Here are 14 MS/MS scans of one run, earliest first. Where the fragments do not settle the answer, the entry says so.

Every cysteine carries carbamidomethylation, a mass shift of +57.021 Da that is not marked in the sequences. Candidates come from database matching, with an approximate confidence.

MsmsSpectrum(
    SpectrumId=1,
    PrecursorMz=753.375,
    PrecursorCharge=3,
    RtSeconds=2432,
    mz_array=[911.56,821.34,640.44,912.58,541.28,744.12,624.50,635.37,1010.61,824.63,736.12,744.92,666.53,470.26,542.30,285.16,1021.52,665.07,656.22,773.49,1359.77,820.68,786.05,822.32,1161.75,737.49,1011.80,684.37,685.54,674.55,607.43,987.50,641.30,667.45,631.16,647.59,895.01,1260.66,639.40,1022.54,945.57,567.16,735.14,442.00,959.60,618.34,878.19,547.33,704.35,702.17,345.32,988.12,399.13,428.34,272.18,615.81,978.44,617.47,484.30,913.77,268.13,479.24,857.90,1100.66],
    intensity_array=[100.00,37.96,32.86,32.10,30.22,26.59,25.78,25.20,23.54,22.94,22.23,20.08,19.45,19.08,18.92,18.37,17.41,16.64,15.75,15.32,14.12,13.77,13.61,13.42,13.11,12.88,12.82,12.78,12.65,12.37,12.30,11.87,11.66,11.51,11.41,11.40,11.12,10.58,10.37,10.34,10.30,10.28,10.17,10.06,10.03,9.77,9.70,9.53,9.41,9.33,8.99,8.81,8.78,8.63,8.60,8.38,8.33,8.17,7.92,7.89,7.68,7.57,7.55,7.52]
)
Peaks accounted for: 399.13 is y3+ +HDK, 470.26 is y4+ +A, 541.28 is y5+ +A, 640.44 is y6+ +V, 824.63 is y8+ +AL, 911.56 is y9+ +S, 1010.61 is y10+ +V, 285.16 is b2+ +FH, 656.22 is b5+ +QDK, 1100.66 is b9+, 624.50 is b10++ +F, 268.13 is b2-NH3+, 665.07 is b11-H2O++, 704.35 is y19+++ or b19+++, 641.30 is y6+ isotope, 912.58 is y9+ isotope, 1011.80 is y10+ isotope
Match: FHQDKNTDNFVSALVAAHDK via the M+1 peak (confidence 0.75); alternatively FHQDKNTDN[Deamidated]FVSALVAAHDK (confidence 0.15); alternatively FHQDKN[Deamidated]TDNFVSALVAAHDK (confidence 0.05)
Either deamidation, or the instrument picked a heavier isotope.

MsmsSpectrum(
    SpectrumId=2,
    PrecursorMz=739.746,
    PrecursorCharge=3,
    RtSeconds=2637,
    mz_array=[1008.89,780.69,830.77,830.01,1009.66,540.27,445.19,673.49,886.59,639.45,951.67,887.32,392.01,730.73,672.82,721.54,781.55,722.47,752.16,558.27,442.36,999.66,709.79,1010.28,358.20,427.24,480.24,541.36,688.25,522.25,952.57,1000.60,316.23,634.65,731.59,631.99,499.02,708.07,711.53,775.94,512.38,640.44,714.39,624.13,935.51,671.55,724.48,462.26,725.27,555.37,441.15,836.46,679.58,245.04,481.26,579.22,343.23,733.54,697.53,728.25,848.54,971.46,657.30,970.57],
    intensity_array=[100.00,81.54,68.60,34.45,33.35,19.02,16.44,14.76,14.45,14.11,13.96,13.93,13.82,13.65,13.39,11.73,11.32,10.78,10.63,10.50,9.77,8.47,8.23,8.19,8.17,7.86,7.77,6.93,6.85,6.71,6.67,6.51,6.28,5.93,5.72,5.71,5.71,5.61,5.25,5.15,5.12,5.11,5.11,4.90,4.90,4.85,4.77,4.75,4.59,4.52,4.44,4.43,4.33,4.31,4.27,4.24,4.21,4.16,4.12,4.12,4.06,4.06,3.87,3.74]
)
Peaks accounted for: 392.01 is y7++, 442.36 is y8++ +T, 555.37 is y10++ +LL, 752.16 is y13++ +QQH, 780.69 is y14++ +G, 830.01 is y15++ +V, 886.59 is y16++ +I, 1008.89 is y18++ +DE, 672.82 is y18+++, 316.23 is b3+ +TVD, 445.19 is b4+ +E, 558.27 is b5+ +I, 657.30 is b6+ +V, 714.39 is b7+ +G, 970.57 is b9+ +QQ, 887.32 is b17++, 999.66 is y18-H2O++, 540.27 is b5-H2O+, 639.45 is b6-H2O+, 640.44 is b6-H2O+ isotope
Match: TVDEIVGQQHLLTPGSPLRR via the M+1 peak (confidence 0.95)

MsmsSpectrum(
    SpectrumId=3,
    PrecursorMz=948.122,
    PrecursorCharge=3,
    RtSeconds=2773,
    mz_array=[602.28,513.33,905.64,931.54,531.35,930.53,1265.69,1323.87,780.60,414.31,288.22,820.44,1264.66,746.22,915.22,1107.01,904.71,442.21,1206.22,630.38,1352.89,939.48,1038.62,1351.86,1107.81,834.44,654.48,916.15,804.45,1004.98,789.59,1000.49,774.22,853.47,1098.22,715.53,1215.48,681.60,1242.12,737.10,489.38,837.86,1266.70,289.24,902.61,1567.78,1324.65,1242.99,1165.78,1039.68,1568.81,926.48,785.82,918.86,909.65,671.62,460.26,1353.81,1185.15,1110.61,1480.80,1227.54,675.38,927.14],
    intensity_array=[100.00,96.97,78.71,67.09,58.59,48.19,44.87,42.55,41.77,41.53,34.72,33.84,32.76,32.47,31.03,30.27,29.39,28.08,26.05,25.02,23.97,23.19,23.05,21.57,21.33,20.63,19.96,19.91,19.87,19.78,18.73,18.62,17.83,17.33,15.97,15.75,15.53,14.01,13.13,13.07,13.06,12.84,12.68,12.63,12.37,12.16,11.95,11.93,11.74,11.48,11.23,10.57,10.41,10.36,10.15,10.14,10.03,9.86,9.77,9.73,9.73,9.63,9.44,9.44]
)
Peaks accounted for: 414.31 is y4+, 513.33 is y5+ +V, 834.44 is y8+ +YAS, 1038.62 is y10+ +GF, 1264.66 is y12+ +PE, 1351.86 is y13+ +S, 1480.80 is y14+ +E, 1567.78 is y15+ +S, 1107.01 is y21++, 915.22 is y27+++, 531.35 is b6+, 630.38 is b7+ +V, 1000.49 is b11+, 681.60 is b14++ +HHS, 746.22 is b15++ +E, 789.59 is b16++ +S, 837.86 is b17++ +P, 902.61 is b18++ +E, 602.28 is b18+++, 654.48 is y7-NH3+, 737.10 is b15-H2O++, 780.60 is b16-H2O++, 1039.68 is y10+ isotope, 1568.81 is y15+ isotope
Match: VPYGGGVGSPEHHSESPEGFYASVPGLK via the M+1 peak (confidence 0.99)

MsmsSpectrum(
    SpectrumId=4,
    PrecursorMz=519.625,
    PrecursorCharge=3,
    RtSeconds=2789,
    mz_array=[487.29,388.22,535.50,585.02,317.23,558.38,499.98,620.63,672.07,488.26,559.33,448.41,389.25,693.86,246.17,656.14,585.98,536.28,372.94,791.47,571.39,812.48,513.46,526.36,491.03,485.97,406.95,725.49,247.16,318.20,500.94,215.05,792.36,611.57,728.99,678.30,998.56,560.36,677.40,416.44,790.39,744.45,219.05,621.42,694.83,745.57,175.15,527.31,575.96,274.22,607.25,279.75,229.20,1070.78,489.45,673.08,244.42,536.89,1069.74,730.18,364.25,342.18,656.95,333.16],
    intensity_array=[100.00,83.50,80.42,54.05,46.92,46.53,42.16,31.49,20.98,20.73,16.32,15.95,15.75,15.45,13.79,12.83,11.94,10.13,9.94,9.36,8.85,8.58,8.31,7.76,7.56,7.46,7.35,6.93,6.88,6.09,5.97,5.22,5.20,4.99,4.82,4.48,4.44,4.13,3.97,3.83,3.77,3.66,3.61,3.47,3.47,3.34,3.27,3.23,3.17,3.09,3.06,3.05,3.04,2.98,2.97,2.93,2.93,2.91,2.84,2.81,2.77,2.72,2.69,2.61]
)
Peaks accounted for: 175.15 is y1+ +R, 246.17 is y2+ +A, 317.23 is y3+ +A, 388.22 is y4+ +A, 487.29 is y5+ +V, 558.38 is y6+ +A, 279.75 is y6++, 744.45 is y7+ +W, 372.94 is y7++, 416.44 is y8++ +S, 693.86 is y13++, 728.99 is y14++ +A, 725.49 is b7+, 812.48 is b8+ +S, 998.56 is b9+ +W, 499.98 is b9++, 535.50 is b10++ +A, 585.02 is b11++ +V, 620.63 is b12++ +A, 656.14 is b13++ or y12-H2O++, 513.46 is precursor-H2O+++, 389.25 is y4+ isotope, 488.26 is y5+ isotope, 559.33 is y6+ isotope
Match: VAGRPMLSWAVAAAR via the M+1 peak (confidence 0.99)

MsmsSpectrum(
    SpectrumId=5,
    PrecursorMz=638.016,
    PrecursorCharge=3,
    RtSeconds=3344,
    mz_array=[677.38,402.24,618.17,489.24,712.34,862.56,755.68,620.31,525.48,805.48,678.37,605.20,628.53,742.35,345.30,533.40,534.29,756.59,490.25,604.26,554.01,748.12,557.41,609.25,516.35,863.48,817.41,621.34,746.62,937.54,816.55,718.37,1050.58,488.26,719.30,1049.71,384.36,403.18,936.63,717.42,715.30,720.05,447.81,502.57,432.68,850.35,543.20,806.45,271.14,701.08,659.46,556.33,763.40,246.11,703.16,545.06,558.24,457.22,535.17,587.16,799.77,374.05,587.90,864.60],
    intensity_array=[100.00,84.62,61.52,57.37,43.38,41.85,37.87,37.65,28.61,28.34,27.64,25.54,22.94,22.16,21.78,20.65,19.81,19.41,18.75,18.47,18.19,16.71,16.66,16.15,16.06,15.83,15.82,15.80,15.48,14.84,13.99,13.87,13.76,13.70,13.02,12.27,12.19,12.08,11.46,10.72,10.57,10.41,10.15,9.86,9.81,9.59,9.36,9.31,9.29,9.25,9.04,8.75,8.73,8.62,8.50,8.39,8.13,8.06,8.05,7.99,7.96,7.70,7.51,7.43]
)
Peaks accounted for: 246.11 is y2+ +AR, 345.30 is y3+ +V, 402.24 is y4+ +G, 489.24 is y5+ +S, 620.31 is y6+ +M, 677.38 is y7+ +G, 805.48 is y9+ +GA, 862.56 is y10+ +G, 488.26 is y11++ +I, 604.26 is y19+++, 605.20 is b6+, 936.63 is b9+ +FIA, 1049.71 is b10+ +I, 525.48 is b10++, 554.01 is b11++ +G, 618.17 is b13++ +GA, 712.34 is b15++ +GM, 755.68 is b16++ +S, 587.16 is b6-H2O+, 746.62 is b16-H2O++, 403.18 is y4+ isotope, 490.25 is y5+ isotope, 621.34 is y6+ isotope, 678.37 is y7+ isotope, 806.45 is y9+ isotope, 863.48 is y10+ isotope
Match: TIGPVHFIAIGGAGMSGVAR via the M+1 peak (confidence 0.99)

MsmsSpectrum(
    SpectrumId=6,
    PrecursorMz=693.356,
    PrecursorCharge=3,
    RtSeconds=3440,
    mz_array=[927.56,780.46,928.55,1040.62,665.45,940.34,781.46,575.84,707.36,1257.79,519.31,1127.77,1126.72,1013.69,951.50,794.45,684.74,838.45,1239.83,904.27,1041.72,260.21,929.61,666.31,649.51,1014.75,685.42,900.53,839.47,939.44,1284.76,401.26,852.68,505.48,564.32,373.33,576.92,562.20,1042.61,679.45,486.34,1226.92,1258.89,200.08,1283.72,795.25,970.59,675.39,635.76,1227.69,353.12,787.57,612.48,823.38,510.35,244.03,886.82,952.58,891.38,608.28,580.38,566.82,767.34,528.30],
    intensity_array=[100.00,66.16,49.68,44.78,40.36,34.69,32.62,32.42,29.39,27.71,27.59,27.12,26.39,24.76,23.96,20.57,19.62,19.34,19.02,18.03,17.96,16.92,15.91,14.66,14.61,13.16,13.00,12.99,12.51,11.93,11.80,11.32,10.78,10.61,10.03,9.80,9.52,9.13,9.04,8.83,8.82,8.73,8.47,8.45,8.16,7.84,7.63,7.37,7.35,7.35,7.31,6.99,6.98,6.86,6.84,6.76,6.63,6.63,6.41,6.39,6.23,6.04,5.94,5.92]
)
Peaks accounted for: 401.26 is y3+ +LLR, 564.32 is y4+ +Y, 665.45 is y5+ +T, 780.46 is y6+ +D, 927.56 is y7+ +F, 1040.62 is y8+ +L, 1283.72 is y10+ +GW, 904.27 is y14++, 939.44 is y15++ +A, 528.30 is b5+, 794.45 is b7+ +EH, 519.31 is b9++ +GW, 575.84 is b10++ +L, 649.51 is b11++ +F, 505.48 is b13+++ +DT, 566.82 is b10-H2O++, 200.08 is b2+ or b4++, 666.31 is y5+ isotope, 781.46 is y6+ isotope, 928.55 is y7+ isotope, 1041.72 is y8+ isotope
Match: AQAKEEHGWLFDTYLLR via the M+1 peak (confidence 0.99)

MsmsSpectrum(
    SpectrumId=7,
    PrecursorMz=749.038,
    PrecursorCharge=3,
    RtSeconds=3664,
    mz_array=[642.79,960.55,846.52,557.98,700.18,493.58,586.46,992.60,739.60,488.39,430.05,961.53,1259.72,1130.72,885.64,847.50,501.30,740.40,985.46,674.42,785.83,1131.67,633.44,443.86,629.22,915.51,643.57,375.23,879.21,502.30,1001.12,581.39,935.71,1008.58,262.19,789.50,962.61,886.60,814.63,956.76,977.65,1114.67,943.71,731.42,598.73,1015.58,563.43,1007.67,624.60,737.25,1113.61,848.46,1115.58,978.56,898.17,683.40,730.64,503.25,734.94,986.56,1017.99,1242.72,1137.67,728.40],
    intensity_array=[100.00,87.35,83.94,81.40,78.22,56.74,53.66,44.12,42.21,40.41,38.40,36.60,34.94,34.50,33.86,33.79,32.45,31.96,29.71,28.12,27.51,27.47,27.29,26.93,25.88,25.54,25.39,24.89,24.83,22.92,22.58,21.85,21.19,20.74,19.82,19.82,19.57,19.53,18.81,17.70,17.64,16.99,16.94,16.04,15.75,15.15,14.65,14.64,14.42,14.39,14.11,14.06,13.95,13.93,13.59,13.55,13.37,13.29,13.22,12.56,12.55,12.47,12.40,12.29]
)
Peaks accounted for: 262.19 is y2+ +SR, 375.23 is y3+ +I, 488.39 is y4+ +L, 674.42 is y5+ +W, 789.50 is y6+ +D, 846.52 is y7+ +G, 960.55 is y8+ +N, 1130.72 is y10+ +GL, 1259.72 is y11+ +E, 443.86 is b6++, 985.46 is b7+ +V, 493.58 is b7++, 1114.67 is b8+ +E, 557.98 is b8++, 642.79 is b10++ +GL, 700.18 is b11++ +N, 728.40 is b12++ +G, 785.83 is b13++ +D, 879.21 is b14++ +W, 935.71 is b15++ +L, 1113.61 is y10-NH3+, 1242.72 is y11-NH3+, 683.40 is b5-NH3+, 847.50 is y7+ isotope, 961.53 is y8+ isotope, 986.56 is b7+ isotope, 1115.58 is b8+ isotope, 1131.67 is y10+ isotope
Match: HRYENWVEGLNGDWLISR via the M+1 peak (confidence 0.98)

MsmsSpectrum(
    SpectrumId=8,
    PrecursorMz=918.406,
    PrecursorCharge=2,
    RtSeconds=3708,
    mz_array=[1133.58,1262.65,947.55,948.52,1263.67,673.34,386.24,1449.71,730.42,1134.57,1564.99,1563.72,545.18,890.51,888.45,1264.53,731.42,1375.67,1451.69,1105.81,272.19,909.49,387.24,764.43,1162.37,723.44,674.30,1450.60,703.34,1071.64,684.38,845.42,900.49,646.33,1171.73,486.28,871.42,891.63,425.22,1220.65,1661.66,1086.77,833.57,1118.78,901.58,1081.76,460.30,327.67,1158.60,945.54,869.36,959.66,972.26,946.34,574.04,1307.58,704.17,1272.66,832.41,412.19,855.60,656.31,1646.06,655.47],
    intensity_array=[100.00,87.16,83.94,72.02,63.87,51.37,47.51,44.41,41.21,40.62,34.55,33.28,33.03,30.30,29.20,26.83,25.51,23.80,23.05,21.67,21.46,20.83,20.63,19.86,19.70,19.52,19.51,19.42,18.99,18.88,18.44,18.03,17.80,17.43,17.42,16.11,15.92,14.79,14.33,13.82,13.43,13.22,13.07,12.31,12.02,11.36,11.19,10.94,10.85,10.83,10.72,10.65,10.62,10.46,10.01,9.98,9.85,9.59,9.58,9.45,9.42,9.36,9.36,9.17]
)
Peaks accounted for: 272.19 is y2+ +PR, 386.24 is y3+ +N, 673.34 is y6+ +GMV, 833.57 is y7+ +C, 890.51 is y8+ +G, 947.55 is y9+ +G, 1133.58 is y10+ +W, 1262.65 is y11+ +E, 1375.67 is y12+ +I, 460.30 is b4+, 888.45 is b7+ +IEW, 945.54 is b8+ +G, 1449.71 is b13+, 1563.72 is b14+ +N, 655.47 is y6-H2O+, 656.31 is y6-NH3+, 684.38 is b6-H2O+, 674.30 is y6+ isotope, 891.63 is y8+ isotope, 1134.57 is y10+ isotope, 1263.67 is y11+ isotope, 1450.60 is b13+ isotope
Match: SEGWIEWGGCGMVNPR via the M+1 peak (confidence 0.99)

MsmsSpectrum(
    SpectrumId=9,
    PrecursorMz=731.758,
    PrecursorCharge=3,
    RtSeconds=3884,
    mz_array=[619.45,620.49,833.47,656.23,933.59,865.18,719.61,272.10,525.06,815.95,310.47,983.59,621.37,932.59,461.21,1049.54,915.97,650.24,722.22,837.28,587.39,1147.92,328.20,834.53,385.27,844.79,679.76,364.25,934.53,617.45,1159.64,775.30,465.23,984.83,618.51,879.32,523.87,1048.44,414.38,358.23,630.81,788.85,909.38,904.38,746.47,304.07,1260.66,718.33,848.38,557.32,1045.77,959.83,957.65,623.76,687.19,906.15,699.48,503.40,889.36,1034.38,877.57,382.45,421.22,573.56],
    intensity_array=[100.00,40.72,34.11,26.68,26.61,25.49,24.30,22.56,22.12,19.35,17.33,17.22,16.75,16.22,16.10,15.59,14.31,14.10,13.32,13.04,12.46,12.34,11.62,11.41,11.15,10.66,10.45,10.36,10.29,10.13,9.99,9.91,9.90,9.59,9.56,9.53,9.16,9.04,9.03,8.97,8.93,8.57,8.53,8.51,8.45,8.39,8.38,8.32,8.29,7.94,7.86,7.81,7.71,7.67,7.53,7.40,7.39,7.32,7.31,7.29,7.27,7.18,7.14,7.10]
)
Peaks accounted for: 272.10 is y2+ +PR, 385.27 is y3+ +L, 619.45 is y5+ +PH, 310.47 is y5++, 718.33 is y6+ +V, 833.47 is y7+ +D, 932.59 is y8+ +V, 1045.77 is y9+ +L, 382.45 is y10+++ +V, 983.59 is y18++, 656.23 is y18+++, 364.25 is b3+ +LIH, 465.23 is b4+ +T, 933.59 is b9+, 525.06 is b10++ +D, 1260.66 is b12+ +VL, 906.15 is y17-H2O++, 630.81 is b12++ or y11++, 620.49 is y5+ isotope, 934.53 is b9+ isotope
Match: LIHTGQALVDVLVDVPHLPR via the M+1 peak (confidence 0.99)

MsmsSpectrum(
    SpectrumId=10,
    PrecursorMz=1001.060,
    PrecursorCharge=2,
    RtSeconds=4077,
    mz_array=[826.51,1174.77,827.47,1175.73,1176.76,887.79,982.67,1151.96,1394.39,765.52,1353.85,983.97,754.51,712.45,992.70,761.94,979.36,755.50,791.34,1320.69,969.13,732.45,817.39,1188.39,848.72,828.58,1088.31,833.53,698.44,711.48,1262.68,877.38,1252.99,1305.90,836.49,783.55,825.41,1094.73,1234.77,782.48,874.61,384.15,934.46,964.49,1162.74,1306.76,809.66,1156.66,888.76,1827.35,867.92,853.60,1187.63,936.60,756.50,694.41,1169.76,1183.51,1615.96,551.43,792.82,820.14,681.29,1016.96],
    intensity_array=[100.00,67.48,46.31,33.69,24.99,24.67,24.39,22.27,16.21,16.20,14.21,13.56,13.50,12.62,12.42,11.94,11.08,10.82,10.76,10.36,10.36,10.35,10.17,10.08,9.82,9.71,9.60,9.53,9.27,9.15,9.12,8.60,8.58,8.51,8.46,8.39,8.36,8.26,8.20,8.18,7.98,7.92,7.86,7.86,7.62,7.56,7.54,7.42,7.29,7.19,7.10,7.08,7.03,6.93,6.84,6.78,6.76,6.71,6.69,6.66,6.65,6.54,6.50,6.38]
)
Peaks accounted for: 817.39 is y8+, 964.49 is y9+ +F, 1174.77 is y11+ +PL, 887.79 is y16++, 711.48 is b6+, 826.51 is b7+ +D, 1183.51 is b10+ +PLF, 1353.85 is b12+ +GL, 1156.66 is y11-H2O+, 694.41 is b6-NH3+, 809.66 is b7-NH3+, 827.47 is b7+ isotope, 1175.73 is y11+ isotope
Match: LLSQLRDPLFGLGAASWR via the M+1 peak (confidence 0.90)

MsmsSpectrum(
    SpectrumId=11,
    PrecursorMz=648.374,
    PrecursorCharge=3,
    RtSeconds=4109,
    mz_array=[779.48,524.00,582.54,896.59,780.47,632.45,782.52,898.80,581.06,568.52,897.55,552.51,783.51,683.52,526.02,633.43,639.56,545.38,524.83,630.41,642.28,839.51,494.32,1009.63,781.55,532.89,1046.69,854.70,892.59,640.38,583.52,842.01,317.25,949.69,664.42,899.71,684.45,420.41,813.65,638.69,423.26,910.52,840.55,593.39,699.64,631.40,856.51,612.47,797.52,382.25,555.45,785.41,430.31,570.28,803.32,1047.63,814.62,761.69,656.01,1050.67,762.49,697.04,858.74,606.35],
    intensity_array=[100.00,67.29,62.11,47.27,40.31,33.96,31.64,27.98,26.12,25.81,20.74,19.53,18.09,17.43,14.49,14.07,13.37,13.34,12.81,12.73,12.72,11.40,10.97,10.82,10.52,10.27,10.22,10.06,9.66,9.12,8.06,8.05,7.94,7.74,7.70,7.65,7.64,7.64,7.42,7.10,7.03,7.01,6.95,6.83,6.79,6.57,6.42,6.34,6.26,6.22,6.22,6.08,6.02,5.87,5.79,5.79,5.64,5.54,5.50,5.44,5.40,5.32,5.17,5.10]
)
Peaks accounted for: 317.25 is y3+ +GIK, 430.31 is y4+ +L, 545.38 is y5+ +D, 632.45 is y6+ +S, 779.48 is y7+ +F, 892.59 is y8+ +I, 949.69 is y9+ +G, 1046.69 is y10+ +P, 524.00 is y10++, 552.51 is y11++ +G, 581.06 is y12++ +G, 630.41 is y13++ +V, 570.28 is b6+, 683.52 is b7+ +L, 782.52 is b8+ +V, 839.51 is b9+ +G, 420.41 is b9++, 896.59 is b10+ +G, 1050.67 is b12+ +PG, 526.02 is b12++, 582.54 is b13++ +I, 656.01 is b14++ +F, 699.64 is b15++ +S, 813.65 is b17++ +DL, 842.01 is b18++ +G, 898.80 is b19++ or y18-H2O++, 642.28 is precursor-H2O+++, 633.43 is y6+ isotope, 684.45 is b7+ isotope, 780.47 is y7+ isotope, 783.51 is b8+ isotope, 840.55 is b9+ isotope, 897.55 is b10+ isotope, 1047.63 is y10+ isotope
Match: AGVKDVLVGGPGIFSDLGIK via the M+1 peak (confidence 0.99)

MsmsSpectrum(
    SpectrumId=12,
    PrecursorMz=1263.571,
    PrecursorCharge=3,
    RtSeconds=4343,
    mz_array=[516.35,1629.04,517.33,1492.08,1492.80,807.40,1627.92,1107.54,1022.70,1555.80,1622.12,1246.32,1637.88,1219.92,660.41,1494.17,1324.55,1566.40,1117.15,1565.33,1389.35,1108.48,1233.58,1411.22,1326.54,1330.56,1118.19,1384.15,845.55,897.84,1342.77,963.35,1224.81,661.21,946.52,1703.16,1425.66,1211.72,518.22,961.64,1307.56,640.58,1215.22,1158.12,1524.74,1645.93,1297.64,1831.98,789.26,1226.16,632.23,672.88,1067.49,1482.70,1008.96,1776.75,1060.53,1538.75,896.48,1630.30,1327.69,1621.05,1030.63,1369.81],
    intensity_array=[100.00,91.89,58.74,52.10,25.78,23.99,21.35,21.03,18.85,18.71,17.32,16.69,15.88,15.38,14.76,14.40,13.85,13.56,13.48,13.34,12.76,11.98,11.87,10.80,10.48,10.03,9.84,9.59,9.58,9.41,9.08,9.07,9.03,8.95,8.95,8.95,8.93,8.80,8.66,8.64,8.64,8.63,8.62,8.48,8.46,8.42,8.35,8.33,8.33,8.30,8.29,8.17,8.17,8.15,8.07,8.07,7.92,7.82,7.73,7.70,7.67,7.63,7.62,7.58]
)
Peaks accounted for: 516.35 is y4+, 845.55 is y7+ +ETV, 1107.54 is y9+ +FD, 1327.69 is y11+ +GY, 1629.04 is y27++, 660.41 is b6+, 807.40 is b7+ +F, 1067.49 is b9+ +PY, 1324.55 is b11+ +EQ, 1425.66 is b12+ +T, 1022.70 is b17++, 1524.74 is y13-H2O+, 1555.80 is y26-H2O++, 1307.56 is b11-NH3+, 1627.92 is b28-H2O++, 1108.48 is y9+ isotope
Match: LGCTVEFPYEQTCCGQITTNTGYFDETVPMIR via the M+1 peak (confidence 0.75); alternatively LGCTVEFPYEQTCCGQITTN[Deamidated]TGYFDETVPMIR (confidence 0.10)
Either deamidation, or the instrument picked a heavier isotope.

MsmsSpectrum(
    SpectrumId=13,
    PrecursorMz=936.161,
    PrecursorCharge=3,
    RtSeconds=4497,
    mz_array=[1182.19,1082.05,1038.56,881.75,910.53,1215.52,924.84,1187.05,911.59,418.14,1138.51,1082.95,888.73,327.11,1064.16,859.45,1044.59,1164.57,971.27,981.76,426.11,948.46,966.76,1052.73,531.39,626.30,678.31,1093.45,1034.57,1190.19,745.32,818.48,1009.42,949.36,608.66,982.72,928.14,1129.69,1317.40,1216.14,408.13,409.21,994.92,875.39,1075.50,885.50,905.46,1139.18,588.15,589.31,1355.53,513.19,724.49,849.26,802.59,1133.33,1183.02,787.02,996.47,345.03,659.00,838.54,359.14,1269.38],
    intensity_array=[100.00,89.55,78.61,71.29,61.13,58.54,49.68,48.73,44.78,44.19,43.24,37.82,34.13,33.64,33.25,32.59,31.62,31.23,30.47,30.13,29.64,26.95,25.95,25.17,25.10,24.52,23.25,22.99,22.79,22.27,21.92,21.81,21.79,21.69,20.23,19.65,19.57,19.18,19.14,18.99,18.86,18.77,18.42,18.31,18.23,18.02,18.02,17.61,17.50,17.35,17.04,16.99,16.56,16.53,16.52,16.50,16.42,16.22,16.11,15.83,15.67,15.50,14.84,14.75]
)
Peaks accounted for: 724.49 is y14++, 881.75 is y17++ +DEA, 994.92 is y19++ +LL, 1038.56 is y20++ +S, 1082.05 is y21++ +S, 1138.51 is y22++ +L, 1182.19 is y23++ +S, 345.03 is b4+, 531.39 is b6+ +VS, 818.48 is b9+ +LSS, 1044.59 is b11+ +LL, 745.32 is b15++, 948.46 is b19++, 327.11 is b4-H2O+, 513.19 is b6-H2O+, 626.30 is b7-H2O+ or y18+++
Match: EGGTVSLSSLLDEAEQHAAPN[Deamidated]IALAAIK (confidence 0.75); alternatively EGGTVSLSSLLDEAEQ[Deamidated]HAAPNIALAAIK (confidence 0.15)

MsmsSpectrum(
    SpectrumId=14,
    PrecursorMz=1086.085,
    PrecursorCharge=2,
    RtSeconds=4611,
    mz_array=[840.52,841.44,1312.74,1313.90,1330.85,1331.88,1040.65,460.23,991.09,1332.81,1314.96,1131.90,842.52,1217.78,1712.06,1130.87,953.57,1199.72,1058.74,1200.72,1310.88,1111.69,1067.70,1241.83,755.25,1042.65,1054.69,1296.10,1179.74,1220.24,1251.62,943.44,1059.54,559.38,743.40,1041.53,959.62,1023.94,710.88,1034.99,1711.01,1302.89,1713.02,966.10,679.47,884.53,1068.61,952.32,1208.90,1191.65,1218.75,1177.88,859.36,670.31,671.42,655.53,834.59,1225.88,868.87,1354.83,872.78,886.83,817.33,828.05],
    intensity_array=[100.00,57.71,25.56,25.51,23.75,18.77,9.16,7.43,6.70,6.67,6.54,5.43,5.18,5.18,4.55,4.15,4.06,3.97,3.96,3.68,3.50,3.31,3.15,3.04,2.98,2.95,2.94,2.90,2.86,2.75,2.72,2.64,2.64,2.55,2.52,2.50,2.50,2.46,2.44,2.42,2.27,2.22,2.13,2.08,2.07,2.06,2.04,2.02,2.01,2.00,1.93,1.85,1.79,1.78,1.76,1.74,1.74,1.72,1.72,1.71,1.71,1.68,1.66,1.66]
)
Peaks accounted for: 460.23 is y4+, 559.38 is y5+ +V, 743.40 is y7+ +PS, 840.52 is y8+ +P, 953.57 is y9+ +L, 1040.65 is y10+ +S, 1111.69 is y11+ +A, 1217.78 is b12+, 1330.85 is b13+ +L, 1711.01 is b17+, 1042.65 is b10-NH3+, 1199.72 is b12-H2O+, 1312.74 is b13-H2O+, 1302.89 is a13+, 841.44 is y8+ isotope, 1041.53 is y10+ isotope, 1218.75 is b12+ isotope, 1313.90 is b13-H2O+ isotope, 1331.88 is b13+ isotope
Match: AILGTDVFEIASLPPSVPGMR via the M+1 peak (confidence 0.90)

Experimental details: Origin (species): Cutibacterium granulosum DSM 20700. The proteins had been digested by trypsin. MS/MS on Orbitrap Fusion Lumos, fragmentation by CID. Fragment masses are of low resolution, good to about 0.5 m/z.